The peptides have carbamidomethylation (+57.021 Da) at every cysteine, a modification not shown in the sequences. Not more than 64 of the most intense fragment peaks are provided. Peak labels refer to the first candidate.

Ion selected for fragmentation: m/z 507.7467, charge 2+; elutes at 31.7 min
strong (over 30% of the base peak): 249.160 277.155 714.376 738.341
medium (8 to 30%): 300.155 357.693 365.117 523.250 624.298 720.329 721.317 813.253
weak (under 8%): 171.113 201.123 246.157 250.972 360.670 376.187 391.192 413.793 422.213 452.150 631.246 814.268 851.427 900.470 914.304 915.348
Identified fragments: y6+ = 738.341, a2+ = 249.160, b2+ = 277.155, y5+ = 624.298, y6-H2O+ = 720.329, y6-NH3+ = 721.317, y4+ = 523.250, y7+ = 851.427, y6-H2O++ = 360.670
Leading candidate: YLNTFNDK 99%
Mods: none | Elemental formula: C46H67N11O15 | Intensity explained: 58% | Cleavages seen: 4 of 7 | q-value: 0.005 | Protein: Serine-repeat antigen protein 6 (SERA6, Q9TY96) | Position in protein: 506-513 | Cleavage: one end was not made by the enzyme | Residues the ladder does not order: F5-K8

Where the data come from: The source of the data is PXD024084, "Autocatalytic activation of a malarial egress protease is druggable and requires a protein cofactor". The material is from Plasmodium falciparum 3D7. Protein digestion was performed with trypsin. Fragmentation by CID; spectra measured on Orbitrap Fusion Lumos.